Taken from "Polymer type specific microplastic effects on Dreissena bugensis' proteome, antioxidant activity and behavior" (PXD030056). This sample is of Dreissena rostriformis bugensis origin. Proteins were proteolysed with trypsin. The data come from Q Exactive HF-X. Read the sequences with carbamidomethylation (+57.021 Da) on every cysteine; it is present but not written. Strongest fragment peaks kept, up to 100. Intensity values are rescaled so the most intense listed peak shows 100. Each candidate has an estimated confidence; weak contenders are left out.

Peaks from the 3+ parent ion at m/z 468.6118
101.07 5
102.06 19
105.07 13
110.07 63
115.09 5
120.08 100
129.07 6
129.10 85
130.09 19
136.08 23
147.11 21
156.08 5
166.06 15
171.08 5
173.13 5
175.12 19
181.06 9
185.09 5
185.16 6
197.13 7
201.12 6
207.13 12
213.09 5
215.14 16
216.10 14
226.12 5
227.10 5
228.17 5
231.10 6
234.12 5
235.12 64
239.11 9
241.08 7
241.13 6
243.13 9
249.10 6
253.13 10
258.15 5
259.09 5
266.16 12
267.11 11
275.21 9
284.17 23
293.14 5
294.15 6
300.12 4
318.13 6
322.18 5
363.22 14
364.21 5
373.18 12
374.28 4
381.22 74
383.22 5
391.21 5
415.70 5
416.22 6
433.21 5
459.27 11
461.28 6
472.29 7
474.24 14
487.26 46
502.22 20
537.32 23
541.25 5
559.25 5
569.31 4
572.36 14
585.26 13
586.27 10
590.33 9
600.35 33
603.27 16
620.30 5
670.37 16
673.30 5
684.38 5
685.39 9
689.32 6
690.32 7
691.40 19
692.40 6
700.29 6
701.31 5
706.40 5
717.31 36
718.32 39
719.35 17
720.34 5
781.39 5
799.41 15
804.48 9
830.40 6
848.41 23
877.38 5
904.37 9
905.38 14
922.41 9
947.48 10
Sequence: RGTTAILSTEVKK (confidence 0.90)
Modified residues: none
Molecular formula: C60H110N18O20
Calculated monoisotopic mass: 1402.8144 Da
Precursor mass error: -0.6 ppm
Intensity explained: 20%
Cleavages seen: 6 of 12
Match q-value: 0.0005
From protein: proteasome endopeptidase complex (DPMN_149697, A0A9D4J2N7)
Neutral mass: 1402.814 Da
Order taken from the database: R1-A5, S8-E10
Peak identities:
129.10: y1-H2O+
487.26: b5+
600.35: b6+
147.11: y1+
102.06: Imm-E
130.09: y1-NH3+
691.40: y6+
459.27: a5+
804.48: y7+
275.21: y2+
374.28: y3+